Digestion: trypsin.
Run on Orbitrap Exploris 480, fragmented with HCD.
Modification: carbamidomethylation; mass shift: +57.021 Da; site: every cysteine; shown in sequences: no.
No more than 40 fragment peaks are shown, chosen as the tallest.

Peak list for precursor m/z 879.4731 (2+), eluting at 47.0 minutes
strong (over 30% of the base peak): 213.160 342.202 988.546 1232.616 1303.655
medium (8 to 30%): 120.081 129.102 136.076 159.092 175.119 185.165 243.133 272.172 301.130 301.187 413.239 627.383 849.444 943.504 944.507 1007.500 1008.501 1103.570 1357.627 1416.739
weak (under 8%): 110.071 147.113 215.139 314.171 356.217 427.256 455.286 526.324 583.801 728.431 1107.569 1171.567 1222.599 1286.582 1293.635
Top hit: VLELAEDPYTPLLER
Estimated confidence: 0.99
Not ruled out: -
Elemental formula: C80H128N18O26 | Calculated mass: 1756.9247 Da | Mass error: +3.9 ppm | Matched intensity: 62% | Bonds covered: 9 of 14 | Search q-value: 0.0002 | From protein: Polyphosphate kinase (ppk, A0AB37XCY1) | Position in protein: 69-83 | Organism: Streptomyces albidoflavus | Order not fixed by the main ion series: V1-L2, P8-Y9, P11-E14
Fragment annotation: 136.076 (Imm-Y), 175.119 (y1), 185.165 (a2), 213.160 (b2), 215.139 (int(LE-CO)), 243.133 (int(LE)), 314.171 (int(ELA)), 342.202 (b3), 356.217 (int(LEL)), 427.256 (int(LELA)), 455.286 (b4), 526.324 (b5), 627.383 (y5), 728.431 (y6), 988.546 (y8), 1103.570 (y9), 1232.616 (y10), 1303.655 (y11), 1416.739 (y12)